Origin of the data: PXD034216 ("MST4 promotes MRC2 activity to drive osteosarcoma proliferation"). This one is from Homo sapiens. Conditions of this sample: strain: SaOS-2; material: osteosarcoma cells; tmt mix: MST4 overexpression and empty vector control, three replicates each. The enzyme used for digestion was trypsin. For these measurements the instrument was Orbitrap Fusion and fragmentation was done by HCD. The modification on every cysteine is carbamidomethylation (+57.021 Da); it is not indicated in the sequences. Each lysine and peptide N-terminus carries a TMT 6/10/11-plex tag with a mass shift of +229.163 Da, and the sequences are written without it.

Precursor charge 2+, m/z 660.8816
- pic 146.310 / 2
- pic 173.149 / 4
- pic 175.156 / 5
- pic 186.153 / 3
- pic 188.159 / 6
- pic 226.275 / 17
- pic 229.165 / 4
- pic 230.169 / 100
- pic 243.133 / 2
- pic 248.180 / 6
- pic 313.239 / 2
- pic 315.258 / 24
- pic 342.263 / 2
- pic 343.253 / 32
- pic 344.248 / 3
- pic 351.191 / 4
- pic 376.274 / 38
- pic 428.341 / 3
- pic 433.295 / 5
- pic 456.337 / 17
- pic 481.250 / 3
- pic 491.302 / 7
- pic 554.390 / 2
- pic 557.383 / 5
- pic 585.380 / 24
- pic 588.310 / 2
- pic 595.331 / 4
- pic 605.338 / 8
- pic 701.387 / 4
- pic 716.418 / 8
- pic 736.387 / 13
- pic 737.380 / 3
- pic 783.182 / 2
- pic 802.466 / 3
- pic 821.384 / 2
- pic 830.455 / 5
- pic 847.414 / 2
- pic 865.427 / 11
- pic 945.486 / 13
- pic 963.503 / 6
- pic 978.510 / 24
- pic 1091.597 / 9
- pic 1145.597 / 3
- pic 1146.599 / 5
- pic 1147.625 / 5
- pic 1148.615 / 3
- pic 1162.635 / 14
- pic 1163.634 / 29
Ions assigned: 230.169 [whole tag] | 243.133 [LE internal] | 315.258 [a(1)] | 343.253 [b(1)] | 376.274 [y(1)] | 428.341 [a(2)] | 456.337 [b(2)] | 481.250 [y(6)-NH3++] | 491.302 [y(2)] | 557.383 [a(3)] | 585.380 [b(3)] | 588.310 [y(3)-NH3] | 605.338 [y(3)] | 716.418 [b(4)] | 736.387 [y(4)] | 802.466 [a(5)] | 830.455 [b(5)] | 847.414 [y(5)-H2O] | 865.427 [y(5)] | 945.486 [b(6)] | 978.510 [y(6)]
Assignment: ILEMNDK
Conf.: 99%
Not ruled out: none found
Mods: only the fixed ones; Chemical formula: C52[13C]8H103N11[15N]2O17S; Monoisotopic mass: 1319.7525 Da; Error: -2.9 ppm; Intensity explained: 69%; Cleavages seen: 6 of 6; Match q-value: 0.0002; Taxon: Homo sapiens; Neutral mass: 1319.749 Da; Stretches of unproven order: none